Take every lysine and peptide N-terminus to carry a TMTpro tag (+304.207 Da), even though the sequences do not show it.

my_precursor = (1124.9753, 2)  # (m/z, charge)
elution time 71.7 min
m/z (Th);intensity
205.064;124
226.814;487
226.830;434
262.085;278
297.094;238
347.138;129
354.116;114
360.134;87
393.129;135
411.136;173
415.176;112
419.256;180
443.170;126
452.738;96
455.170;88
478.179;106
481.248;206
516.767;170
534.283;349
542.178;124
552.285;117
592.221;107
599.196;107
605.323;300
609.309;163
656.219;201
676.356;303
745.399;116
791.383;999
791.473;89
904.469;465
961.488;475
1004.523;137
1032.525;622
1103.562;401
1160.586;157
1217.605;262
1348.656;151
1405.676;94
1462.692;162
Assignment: NDAADLGAAGGMGGMGGMGGM(ox)M, favoured, 65%; NDAADLGAAGGMGGMGGMGGMM(ox), outside chance, 35%
Assignments, assuming the first: 791.383 = b(5) | 1032.525 = b(8) | 961.488 = b(7) | 904.469 = b(6) | 1103.562 = b(9) | 534.283 = b(2) | 676.356 = b(4) | 605.323 = b(3) | 262.085 = int. GGM(ox) | 1217.605 = b(11) | 297.094 = y(2) | 656.219 = y(7) | 419.256 = b(1) | 411.136 = y(4) | 1462.692 = b(14) | 1160.586 = b(10) | 1348.656 = b(12) | 347.138 = y(4)-CH4SO | 542.178 = y(5) | 205.064 = int. GM(ox) | 354.116 = y(3) | 599.196 = y(6) | 592.221 = y(7)-CH4SO | 478.179 = y(5)-CH4SO | 1405.676 = b(13)

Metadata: Enzymatic digestion was performed using trypsin. Run on Orbitrap Fusion Lumos.